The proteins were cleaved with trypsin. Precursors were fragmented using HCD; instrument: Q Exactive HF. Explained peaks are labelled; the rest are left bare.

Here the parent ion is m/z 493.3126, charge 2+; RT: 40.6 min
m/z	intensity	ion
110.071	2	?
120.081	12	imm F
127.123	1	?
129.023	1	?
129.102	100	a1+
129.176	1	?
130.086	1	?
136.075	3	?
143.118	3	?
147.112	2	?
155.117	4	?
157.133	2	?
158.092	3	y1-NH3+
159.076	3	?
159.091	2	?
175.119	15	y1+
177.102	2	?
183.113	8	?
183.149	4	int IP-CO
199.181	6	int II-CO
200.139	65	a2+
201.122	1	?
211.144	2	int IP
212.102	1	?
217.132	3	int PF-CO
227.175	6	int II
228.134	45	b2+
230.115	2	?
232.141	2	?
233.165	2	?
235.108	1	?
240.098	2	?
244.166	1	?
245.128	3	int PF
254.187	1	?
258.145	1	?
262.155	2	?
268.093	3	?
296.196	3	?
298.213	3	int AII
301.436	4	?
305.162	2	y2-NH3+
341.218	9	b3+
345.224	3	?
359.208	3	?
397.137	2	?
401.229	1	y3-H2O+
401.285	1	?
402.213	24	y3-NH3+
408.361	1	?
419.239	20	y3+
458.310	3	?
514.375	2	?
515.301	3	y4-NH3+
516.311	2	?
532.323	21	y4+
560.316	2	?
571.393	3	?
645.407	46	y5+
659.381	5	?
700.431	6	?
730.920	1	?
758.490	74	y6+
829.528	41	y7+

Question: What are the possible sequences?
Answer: [Carbamidomethyl]-VAIIIPFR (confidence 85%)